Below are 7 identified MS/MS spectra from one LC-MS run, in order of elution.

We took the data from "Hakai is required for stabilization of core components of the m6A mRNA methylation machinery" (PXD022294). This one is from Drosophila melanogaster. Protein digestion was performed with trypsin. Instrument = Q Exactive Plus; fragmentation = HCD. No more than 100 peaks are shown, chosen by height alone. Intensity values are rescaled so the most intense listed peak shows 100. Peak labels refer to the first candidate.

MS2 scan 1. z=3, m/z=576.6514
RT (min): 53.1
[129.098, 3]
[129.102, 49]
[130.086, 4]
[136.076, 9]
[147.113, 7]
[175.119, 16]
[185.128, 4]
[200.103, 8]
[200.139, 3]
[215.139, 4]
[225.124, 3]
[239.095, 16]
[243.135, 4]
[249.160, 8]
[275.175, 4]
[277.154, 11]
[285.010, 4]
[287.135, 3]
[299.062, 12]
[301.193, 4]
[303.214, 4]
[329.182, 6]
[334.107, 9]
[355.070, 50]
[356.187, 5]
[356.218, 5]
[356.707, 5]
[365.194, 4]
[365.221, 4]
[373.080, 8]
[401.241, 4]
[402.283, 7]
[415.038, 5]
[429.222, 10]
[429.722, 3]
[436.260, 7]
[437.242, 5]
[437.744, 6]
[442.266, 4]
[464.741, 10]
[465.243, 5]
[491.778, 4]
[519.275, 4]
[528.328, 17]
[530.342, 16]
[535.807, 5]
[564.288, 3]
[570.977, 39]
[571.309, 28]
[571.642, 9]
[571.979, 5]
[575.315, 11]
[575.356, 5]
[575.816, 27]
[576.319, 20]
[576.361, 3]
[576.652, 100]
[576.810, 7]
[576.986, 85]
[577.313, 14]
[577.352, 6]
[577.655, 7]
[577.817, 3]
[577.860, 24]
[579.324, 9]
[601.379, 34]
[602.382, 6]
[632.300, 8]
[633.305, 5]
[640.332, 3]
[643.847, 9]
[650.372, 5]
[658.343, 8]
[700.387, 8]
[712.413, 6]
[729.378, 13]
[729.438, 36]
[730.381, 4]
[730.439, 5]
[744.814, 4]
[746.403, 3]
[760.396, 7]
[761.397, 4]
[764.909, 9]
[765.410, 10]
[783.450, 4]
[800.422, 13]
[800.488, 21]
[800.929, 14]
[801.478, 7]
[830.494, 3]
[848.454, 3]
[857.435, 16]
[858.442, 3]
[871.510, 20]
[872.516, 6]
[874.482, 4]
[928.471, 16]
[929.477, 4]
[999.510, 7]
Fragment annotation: 175.12: y1 +R | 303.21: y2 +K | 402.28: y3 +V | 530.34: y4 +Q | 601.38: y5 +A | 301.19: y5^2+ | 729.44: y6 +Q | 365.22: y6^2+ | 871.51: y8 +AA | 436.26: y8^2+ | 535.81: y10^2+ +AQ | 579.32: y11^2+ +S | 643.85: y12^2+ +E | 700.39: y13^2+ +L | 764.91: y14^2+ +E | 800.42: y15^2+ +A | 200.14: b2 +KA | 329.18: b3 +E | 442.27: b4 +L | 658.34: b6 +ES | 729.38: b7 +A | 365.19: b7^2+ | 857.44: b8 +Q | 429.22: b8^2+ | 928.47: b9 +A | 464.74: b9^2+ | 999.51: b10 +A | 564.29: b11^2+ +Q | 712.41: y6-NH3 | 356.71: y6-NH3^2+ | 783.45: y7-NH3 | 491.78: y9-NH3^2+ | 277.15: b5-H2O^2+ | 640.33: b6-H2O | 356.19: b7-H2O^2+ | 570.98: precursor-NH3^3+ | 576.65: precursor^3+ | 200.10: internal AQ | 215.14: internal EL-CO | 225.12: internal EL-H2O | 243.14: internal EL | 287.14: internal SAQ | 429.72: b8^2+ isotope | 465.24: b9^2+ isotope | 571.31: precursor-NH3^3+ isotope | 571.64: precursor-NH3^3+ 2nd isotope | 571.98: precursor-NH3^3+ 3rd isotope | 576.99: precursor^3+ isotope | 602.38: y5 isotope | 730.38: b7 isotope | 730.44: y6 isotope | 765.41: y14^2+ isotope | 800.93: y15^2+ isotope | 858.44: b8 isotope | 872.52: y8 isotope | 929.48: b9 isotope
First choice: KAELESAQAAQAQVKR (prob. 0.99)

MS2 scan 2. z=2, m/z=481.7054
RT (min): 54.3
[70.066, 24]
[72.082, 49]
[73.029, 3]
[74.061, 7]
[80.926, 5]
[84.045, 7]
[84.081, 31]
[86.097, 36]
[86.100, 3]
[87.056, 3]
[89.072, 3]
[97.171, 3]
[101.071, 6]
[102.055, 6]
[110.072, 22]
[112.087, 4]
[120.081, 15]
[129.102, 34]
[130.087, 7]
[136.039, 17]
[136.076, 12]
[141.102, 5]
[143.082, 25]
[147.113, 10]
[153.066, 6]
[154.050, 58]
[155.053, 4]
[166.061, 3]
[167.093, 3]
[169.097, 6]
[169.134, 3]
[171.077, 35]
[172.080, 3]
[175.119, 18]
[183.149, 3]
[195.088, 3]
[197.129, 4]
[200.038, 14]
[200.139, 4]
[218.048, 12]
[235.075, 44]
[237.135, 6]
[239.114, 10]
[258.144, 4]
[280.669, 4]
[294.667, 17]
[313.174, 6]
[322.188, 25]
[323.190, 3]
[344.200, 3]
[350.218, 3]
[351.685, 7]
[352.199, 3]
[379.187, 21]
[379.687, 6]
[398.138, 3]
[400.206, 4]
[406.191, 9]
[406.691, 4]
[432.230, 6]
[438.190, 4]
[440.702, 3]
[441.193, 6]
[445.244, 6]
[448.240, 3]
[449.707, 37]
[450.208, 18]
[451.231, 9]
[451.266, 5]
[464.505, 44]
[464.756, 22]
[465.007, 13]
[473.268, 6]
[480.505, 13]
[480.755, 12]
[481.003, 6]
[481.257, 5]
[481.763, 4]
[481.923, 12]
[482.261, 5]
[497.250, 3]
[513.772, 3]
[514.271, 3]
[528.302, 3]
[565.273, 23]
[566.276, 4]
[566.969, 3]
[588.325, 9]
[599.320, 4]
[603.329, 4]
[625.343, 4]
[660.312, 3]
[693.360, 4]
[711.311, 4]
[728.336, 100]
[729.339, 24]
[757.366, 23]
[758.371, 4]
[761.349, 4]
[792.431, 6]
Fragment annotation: 175.12: y1 +R | 322.19: y2 +F | 451.23: y3 +E | 565.27: y4 +N | 728.34: y5 +Y | 438.19: y6^2+ +M[Oxidation] | 235.08: b2 +SM[Oxidation] | 398.14: b3 +Y | 711.31: y5-NH3 | 406.19: y6-CH4SO^2+ | 171.08: b2-CH4SO | 449.71: precursor-CH4SO^2+ | 84.05: E-H2O immonium | 87.06: N immonium | 102.06: E immonium | 112.09: R-NH3 immonium | 120.08: F immonium | 136.08: Y immonium | 172.08: b2-CH4SO isotope | 323.19: y2 isotope | 406.69: y6-CH4SO^2+ isotope | 450.21: precursor-CH4SO^2+ isotope | 566.28: y4 isotope | 729.34: y5 isotope
First choice: SM[Oxidation]YNEFR (prob. 0.99)
Looks chimeric with: THIVHVPC[Nethylmaleimide]KER [z=3] - 239.11: b2 | 352.20: b3 | 451.27: b4 | 588.33: b5 | 660.31: y4 | 757.37: y5

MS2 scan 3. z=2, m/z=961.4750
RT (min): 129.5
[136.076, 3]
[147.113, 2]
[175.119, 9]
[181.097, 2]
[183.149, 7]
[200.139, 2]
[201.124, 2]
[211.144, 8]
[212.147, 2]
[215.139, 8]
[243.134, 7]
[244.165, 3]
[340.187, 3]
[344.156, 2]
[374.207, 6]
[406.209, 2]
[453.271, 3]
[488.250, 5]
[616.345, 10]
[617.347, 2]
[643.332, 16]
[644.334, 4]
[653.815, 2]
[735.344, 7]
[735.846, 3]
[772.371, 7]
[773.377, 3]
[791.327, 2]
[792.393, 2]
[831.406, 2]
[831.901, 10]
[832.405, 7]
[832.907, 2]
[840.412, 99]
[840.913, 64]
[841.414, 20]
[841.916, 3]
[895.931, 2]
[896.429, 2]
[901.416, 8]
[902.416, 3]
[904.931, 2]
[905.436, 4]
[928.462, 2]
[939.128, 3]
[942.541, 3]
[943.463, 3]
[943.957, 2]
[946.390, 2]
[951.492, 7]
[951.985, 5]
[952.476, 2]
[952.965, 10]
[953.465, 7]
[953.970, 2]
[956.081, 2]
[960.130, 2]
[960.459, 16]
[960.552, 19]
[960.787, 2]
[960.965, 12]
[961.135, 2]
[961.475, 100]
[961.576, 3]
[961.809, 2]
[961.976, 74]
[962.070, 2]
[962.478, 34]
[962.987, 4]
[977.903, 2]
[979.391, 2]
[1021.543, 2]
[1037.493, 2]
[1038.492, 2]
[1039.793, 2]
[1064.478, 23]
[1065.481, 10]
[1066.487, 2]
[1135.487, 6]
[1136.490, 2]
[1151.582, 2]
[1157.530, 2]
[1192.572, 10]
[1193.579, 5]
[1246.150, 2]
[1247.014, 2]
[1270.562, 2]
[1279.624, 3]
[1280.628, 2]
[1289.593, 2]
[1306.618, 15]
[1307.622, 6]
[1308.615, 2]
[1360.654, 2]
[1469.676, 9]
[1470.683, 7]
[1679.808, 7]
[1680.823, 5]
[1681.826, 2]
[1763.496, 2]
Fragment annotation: 175.12: y1 +R | 643.33: y5 | 772.37: y6 +E | 901.42: y7 +E | 1064.48: y8 +Y | 1192.57: y9 +K | 1306.62: y10 +N | 653.82: y10^2+ | 1469.68: y11 +Y | 735.34: y11^2+ | 1679.81: y13 +PL | 840.41: y13^2+ | 904.93: y14^2+ +E | 243.13: b2 +LE | 340.19: b3 +P | 453.27: b4 +L | 1021.54: b8 | 1279.62: b10 +EE | 1289.59: y10-NH3 | 831.41: y13-H2O^2+ | 831.90: y13-NH3^2+ | 895.93: y14-H2O^2+ | 215.14: a2 | 952.97: precursor-NH3^2+ | 961.48: precursor^2+ | 183.15: internal PL-CO | 211.14: internal PL | 374.21: internal PLY | 406.21: internal YNK | 488.25: internal PLYN | 616.35: internal PLYNK | 136.08: Y immonium | 212.15: internal PL isotope | 617.35: internal PLYNK isotope | 644.33: y5 isotope | 735.85: y11^2+ isotope | 773.38: y6 isotope | 832.41: y13-NH3^2+ isotope | 832.91: y13-NH3^2+ 2nd isotope | 840.91: y13^2+ isotope | 841.41: y13^2+ 2nd isotope | 841.92: y13^2+ 3rd isotope | 896.43: y14-H2O^2+ isotope | 902.42: y7 isotope | 905.44: y14^2+ isotope | 953.47: precursor-NH3^2+ isotope | 953.97: precursor-NH3^2+ 2nd isotope | 961.98: precursor^2+ isotope | 962.48: precursor^2+ 2nd isotope | 962.99: precursor^2+ 3rd isotope | 1065.48: y8 isotope | 1066.49: y8 2nd isotope | 1193.58: y9 isotope | 1280.63: b10 isotope | 1307.62: y10 isotope | 1308.62: y10 2nd isotope | 1470.68: y11 isotope | 1680.82: y13 isotope | 1681.83: y13 2nd isotope
First choice: LEPLYNKYEEPNAWR (prob. 0.99)

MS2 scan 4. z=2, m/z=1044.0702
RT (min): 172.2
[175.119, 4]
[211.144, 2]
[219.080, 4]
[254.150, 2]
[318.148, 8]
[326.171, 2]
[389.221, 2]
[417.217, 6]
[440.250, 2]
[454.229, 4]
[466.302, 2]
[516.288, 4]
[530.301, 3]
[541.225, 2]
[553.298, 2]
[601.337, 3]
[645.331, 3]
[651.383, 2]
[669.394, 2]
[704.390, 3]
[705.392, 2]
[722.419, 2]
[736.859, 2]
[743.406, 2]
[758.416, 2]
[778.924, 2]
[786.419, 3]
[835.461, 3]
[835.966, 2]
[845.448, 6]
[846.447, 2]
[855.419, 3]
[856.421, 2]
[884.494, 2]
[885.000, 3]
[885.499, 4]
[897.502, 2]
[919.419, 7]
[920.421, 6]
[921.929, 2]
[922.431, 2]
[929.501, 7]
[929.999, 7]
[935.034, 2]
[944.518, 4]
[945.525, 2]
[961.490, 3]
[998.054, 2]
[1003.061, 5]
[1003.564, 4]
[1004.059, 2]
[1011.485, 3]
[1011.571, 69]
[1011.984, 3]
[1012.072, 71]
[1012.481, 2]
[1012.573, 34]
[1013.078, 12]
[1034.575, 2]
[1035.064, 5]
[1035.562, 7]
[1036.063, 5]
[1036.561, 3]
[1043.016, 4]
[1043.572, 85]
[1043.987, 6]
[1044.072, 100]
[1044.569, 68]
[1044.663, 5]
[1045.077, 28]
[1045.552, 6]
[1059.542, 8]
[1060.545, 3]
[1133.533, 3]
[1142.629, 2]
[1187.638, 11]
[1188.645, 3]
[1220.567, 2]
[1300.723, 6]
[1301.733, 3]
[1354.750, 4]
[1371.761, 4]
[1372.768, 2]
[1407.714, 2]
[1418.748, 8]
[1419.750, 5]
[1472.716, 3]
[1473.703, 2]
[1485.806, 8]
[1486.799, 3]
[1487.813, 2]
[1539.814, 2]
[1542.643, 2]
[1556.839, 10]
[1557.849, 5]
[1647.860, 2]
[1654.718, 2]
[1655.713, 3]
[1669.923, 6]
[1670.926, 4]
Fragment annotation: 175.12: y1 +R | 516.29: y4 +NIN | 645.33: y5 +E | 758.42: y6 +L | 845.45: y7 +S | 944.52: y8 +V | 1059.54: y9 +D | 1187.64: y10 +K | 1300.72: y11 +I | 1371.76: y12 +A | 1485.81: y13 +N | 743.41: y13^2+ | 1556.84: y14 +A | 778.92: y14^2+ | 1669.92: y15 +L | 835.46: y15^2+ | 885.00: y16^2+ +V | 219.08: b2 +AM[Oxidation] | 318.15: b3 +V | 417.22: b4 +V | 530.30: b5 +L | 601.34: b6 +A | 786.42: b8 +NA | 1142.63: b11 +IKD | 1539.81: y14-NH3 | 254.15: b3-CH4SO | 466.30: b5-CH4SO | 651.38: b7-CH4SO | 722.42: b8-CH4SO | 389.22: a4 | 1011.57: precursor-CH4SO^2+ | 1034.58: precursor-H2O^2+ | 1035.06: precursor-NH3^2+ | 1043.57: precursor^2+ | 835.97: y15^2+ isotope | 846.45: y7 isotope | 885.50: y16^2+ isotope | 945.53: y8 isotope | 1012.07: precursor-CH4SO^2+ isotope | 1012.57: precursor-CH4SO^2+ 2nd isotope | 1013.08: precursor-CH4SO^2+ 3rd isotope | 1035.56: precursor-NH3^2+ isotope | 1036.06: precursor-NH3^2+ 2nd isotope | 1036.56: precursor-NH3^2+ 3rd isotope | 1044.07: precursor^2+ isotope | 1044.57: precursor^2+ 2nd isotope | 1045.08: precursor^2+ 3rd isotope | 1060.55: y9 isotope | 1188.65: y10 isotope | 1301.73: y11 isotope | 1372.77: y12 isotope | 1486.80: y13 isotope | 1487.81: y13 2nd isotope | 1557.85: y14 isotope | 1670.93: y15 isotope
First choice: AM[Oxidation]VVLANAIKDVSLENINR at M+1 (prob. 0.90)

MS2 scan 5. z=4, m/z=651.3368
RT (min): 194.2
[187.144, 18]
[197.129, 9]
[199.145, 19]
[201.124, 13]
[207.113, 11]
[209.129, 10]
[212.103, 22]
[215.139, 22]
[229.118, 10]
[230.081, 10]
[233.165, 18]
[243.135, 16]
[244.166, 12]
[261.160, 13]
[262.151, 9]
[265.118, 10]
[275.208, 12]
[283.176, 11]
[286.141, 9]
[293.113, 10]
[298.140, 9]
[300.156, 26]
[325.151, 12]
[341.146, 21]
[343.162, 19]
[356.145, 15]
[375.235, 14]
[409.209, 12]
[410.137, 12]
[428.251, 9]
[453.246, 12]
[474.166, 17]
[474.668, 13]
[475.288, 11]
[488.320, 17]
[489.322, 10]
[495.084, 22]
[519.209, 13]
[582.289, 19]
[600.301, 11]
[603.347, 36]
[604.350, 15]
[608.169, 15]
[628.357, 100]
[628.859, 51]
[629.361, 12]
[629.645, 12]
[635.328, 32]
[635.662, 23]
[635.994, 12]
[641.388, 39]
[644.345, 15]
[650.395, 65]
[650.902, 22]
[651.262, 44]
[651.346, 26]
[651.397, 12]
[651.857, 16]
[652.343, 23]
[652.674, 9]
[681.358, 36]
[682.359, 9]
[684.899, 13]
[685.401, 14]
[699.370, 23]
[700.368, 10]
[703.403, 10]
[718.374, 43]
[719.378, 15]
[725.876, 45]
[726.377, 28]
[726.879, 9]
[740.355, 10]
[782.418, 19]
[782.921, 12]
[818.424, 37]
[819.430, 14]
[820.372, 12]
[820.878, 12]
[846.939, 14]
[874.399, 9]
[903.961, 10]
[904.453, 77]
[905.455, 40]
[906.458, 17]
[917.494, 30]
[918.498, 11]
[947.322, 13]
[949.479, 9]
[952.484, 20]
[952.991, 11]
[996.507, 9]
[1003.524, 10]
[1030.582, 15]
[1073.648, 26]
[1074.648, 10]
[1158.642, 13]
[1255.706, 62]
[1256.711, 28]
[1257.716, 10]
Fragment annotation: 275.21: y2 +KK | 475.29: y4 +AE | 703.40: y6 +EV | 818.42: y7 +D | 917.49: y8 +V | 1030.58: y9 +L | 1158.64: y10 +Q | 644.35: y11^2+ +E | 725.88: y12^2+ +Y | 782.42: y13^2+ +I | 846.94: y14^2+ +E | 903.96: y15^2+ +N | 952.48: y16^2+ +P | 635.33: y16^3+ | 600.30: b5 | 699.37: b6 +V | 453.25: b4-H2O | 582.29: b5-H2O | 681.36: b6-H2O | 300.16: internal EVA | 341.15: internal PNE | 428.25: internal VAEK | 635.66: y16^3+ isotope | 635.99: y16^3+ 2nd isotope | 682.36: b6-H2O isotope | 700.37: b6 isotope | 726.38: y12^2+ isotope | 726.88: y12^2+ 2nd isotope | 782.92: y13^2+ isotope | 819.43: y7 isotope | 918.50: y8 isotope | 952.99: y16^2+ isotope
First choice: ENKVEVPNEIYEQLVDEVAEKK (prob. 0.98)

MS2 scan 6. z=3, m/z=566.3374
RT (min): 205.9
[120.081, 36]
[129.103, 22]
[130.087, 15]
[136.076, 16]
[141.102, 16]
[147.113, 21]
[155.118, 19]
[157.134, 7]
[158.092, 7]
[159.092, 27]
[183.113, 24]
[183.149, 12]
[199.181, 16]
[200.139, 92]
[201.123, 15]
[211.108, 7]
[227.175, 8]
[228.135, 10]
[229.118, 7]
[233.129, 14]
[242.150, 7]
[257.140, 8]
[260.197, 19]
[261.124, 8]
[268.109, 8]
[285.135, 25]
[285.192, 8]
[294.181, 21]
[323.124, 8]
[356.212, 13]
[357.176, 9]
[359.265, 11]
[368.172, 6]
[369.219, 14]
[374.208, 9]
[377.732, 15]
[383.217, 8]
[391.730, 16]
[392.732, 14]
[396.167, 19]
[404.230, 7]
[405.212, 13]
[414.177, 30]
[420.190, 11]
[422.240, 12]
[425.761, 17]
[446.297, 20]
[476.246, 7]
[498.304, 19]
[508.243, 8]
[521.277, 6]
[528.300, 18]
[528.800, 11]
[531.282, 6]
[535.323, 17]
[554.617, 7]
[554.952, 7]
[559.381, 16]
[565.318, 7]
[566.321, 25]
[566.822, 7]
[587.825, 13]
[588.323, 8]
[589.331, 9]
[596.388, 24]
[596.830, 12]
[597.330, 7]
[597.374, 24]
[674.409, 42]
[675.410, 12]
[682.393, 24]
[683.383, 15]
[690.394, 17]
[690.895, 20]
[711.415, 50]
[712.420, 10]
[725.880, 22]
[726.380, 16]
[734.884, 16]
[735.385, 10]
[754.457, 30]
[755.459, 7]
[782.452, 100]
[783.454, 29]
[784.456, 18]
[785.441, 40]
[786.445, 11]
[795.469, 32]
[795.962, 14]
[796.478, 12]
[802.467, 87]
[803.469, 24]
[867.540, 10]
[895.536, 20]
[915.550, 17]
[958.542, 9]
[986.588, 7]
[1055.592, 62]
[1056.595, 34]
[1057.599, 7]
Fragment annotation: 147.11: y1 +K | 260.20: y2 +L | 359.27: y3 +V | 446.30: y4 +S | 559.38: y5 +L | 674.41: y6 +D | 802.47: y7 +Q | 915.55: y8 +L | 986.59: y9 +A | 498.30: b4 | 597.37: b5 +V | 711.42: b6 +N | 356.21: b6^2+ | 782.45: b7 +A | 391.73: b7^2+ | 895.54: b8 +L | 129.10: y1-H2O | 130.09: y1-NH3 | 785.44: y7-NH3 | 383.22: b7-NH3^2+ | 754.46: a7 | 867.54: a8 | 675.41: y6 isotope | 712.42: b6 isotope | 755.46: a7 isotope | 783.45: b7 isotope | 784.46: b7 2nd isotope | 786.45: y7-NH3 isotope | 803.47: y7 isotope
First choice: LRDLVNALQDLSVLK (prob. 0.99)
Looks chimeric with: NIEFHPYLFIQFK [z=3] - 228.14: b2 | 294.18: y2 | 357.18: b3 | 422.24: y3 | 535.32: y4 | 682.39: y5 | 958.54: y7 | 1055.59: y8

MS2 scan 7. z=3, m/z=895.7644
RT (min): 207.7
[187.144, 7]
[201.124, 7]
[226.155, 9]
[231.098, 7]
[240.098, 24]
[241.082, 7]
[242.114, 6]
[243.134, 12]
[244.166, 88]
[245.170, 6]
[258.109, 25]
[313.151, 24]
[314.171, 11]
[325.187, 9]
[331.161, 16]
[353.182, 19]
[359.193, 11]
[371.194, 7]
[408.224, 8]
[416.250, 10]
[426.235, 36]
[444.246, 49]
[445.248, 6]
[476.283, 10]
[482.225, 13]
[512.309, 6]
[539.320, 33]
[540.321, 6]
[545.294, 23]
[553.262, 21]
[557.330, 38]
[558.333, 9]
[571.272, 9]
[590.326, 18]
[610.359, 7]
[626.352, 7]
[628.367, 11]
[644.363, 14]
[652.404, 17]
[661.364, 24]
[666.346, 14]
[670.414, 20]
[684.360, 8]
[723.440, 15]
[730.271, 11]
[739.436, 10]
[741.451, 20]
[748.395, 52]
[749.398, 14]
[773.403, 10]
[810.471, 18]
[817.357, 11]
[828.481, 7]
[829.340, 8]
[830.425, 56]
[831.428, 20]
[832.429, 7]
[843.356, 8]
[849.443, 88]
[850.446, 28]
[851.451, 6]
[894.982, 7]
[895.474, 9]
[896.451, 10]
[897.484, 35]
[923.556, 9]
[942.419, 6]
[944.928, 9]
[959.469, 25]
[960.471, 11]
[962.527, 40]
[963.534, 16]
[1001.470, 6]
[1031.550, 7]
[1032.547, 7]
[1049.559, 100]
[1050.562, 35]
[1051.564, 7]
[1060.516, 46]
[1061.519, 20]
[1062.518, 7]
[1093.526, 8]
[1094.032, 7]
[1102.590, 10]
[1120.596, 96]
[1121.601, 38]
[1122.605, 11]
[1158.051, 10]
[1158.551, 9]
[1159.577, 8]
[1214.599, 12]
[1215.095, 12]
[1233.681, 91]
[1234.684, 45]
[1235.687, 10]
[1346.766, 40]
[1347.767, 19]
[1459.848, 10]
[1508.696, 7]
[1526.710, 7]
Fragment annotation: 244.17: y2 +PK | 359.19: y3 +D | 545.29: y5 +SV | 644.36: y6 +V | 773.40: y7 +E | 830.43: y8 +G | 959.47: y9 +E | 1060.52: y10 +T | 1159.58: y11 +V | 944.93: y16^2+ | 1001.47: y17^2+ +I | 1093.53: y19^2+ +AI | 1158.05: y20^2+ +E | 1214.60: y21^2+ +L | 258.11: b2 +EQ | 371.19: b3 +L | 571.27: b5 +EA | 684.36: b6 +I | 1526.71: b12 | 226.16: y2-H2O | 626.35: y6-H2O | 314.17: y6-NH3^2+ | 240.10: b2-H2O | 241.08: b2-NH3 | 353.18: b3-H2O | 482.23: b4-H2O | 553.26: b5-H2O | 666.35: b6-H2O | 1508.70: b12-H2O | 245.17: y2 isotope | 831.43: y8 isotope | 832.43: y8 2nd isotope | 960.47: y9 isotope | 1061.52: y10 isotope | 1062.52: y10 2nd isotope | 1094.03: y19^2+ isotope | 1158.55: y20^2+ isotope | 1215.10: y21^2+ isotope
First choice: EQLEAIIKEC[Nethylmaleimide]DEVTEGEVSVDPK (prob. 0.99)
Looks chimeric with: SATALILASLTSANSTIR [z=2] - 331.16: b4 | 444.25: b5 | 476.28: y4 | 557.33: b6 | 590.33: y5 | 661.36: y6 | 670.41: b7 | 741.45: b8 | 748.40: y7 | 828.48: b9 | 849.44: y8 | 962.53: y9 | 1049.56: y10 | 1120.60: y11 | 1233.68: y12 | 1346.77: y13 | 1459.85: y14